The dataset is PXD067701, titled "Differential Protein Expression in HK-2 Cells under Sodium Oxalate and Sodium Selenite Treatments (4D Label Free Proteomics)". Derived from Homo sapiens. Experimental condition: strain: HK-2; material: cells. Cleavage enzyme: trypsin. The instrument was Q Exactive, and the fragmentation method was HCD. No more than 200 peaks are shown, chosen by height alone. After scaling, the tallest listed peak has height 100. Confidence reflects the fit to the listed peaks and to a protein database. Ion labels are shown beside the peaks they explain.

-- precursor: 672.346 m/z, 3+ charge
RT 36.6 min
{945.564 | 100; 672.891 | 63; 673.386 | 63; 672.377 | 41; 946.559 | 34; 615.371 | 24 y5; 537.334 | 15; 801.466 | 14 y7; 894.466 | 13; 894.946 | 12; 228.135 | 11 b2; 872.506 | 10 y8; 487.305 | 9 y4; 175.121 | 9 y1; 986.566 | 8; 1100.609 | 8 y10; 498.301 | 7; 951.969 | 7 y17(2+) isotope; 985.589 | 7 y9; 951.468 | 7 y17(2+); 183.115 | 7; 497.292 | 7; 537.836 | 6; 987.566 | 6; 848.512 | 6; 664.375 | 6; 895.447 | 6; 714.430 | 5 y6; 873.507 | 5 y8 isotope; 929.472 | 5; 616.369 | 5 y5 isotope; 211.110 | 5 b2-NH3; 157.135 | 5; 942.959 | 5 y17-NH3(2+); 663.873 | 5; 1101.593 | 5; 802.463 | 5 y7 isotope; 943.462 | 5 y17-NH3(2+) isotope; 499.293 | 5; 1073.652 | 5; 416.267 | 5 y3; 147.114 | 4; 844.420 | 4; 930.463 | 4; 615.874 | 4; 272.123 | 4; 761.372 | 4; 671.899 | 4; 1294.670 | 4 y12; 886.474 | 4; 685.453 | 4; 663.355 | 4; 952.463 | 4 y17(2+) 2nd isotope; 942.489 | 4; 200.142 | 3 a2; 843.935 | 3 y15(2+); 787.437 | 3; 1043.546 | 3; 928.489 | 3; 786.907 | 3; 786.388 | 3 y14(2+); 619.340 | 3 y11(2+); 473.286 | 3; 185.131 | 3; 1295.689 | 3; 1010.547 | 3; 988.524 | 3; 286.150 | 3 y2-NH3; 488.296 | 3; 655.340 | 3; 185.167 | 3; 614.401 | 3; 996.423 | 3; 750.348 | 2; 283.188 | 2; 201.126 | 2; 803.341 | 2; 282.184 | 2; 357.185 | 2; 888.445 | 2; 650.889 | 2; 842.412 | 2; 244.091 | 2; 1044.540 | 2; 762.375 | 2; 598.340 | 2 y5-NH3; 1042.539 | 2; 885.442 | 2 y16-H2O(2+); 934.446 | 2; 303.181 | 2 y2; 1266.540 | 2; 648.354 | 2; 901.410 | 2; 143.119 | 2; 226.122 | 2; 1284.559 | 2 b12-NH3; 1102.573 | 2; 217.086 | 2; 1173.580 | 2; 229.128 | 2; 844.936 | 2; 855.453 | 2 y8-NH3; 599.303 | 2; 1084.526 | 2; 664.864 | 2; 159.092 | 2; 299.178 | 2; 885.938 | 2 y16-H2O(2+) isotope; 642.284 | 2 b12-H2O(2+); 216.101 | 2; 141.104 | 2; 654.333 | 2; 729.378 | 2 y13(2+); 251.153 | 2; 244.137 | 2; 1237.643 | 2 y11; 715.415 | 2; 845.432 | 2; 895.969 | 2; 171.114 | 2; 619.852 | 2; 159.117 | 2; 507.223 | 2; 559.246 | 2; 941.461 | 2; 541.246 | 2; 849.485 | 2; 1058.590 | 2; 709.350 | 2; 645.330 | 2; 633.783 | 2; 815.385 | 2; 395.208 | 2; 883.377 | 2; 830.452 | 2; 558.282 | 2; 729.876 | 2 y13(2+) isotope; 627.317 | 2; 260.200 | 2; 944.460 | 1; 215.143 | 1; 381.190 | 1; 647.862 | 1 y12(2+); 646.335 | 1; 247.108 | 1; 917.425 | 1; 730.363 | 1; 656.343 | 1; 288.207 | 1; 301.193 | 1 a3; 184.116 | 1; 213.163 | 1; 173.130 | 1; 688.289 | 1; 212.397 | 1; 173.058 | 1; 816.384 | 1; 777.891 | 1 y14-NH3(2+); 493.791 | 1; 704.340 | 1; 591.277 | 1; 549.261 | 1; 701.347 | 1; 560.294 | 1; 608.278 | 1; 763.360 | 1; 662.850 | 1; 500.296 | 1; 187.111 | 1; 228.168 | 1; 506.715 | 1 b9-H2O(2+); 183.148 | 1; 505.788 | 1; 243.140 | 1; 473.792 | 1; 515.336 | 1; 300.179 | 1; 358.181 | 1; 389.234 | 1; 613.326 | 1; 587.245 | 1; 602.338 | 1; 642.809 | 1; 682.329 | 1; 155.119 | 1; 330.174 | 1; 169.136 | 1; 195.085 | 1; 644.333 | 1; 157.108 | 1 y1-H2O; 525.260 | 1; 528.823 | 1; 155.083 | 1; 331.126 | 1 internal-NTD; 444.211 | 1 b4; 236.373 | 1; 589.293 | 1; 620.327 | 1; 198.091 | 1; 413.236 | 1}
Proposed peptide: LNTDNYGHDLASVQALQR
ID confidence: 99%
Mods: none | Bonds covered: 17 of 17 | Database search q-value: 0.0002 | From protein: Spectrin alpha chain, non-erythrocytic 1 (SPTAN1, Q13813) | Protein positions: 1256-1273 | Taxon: Homo sapiens | Precursor neutral mass: 2014.016 Da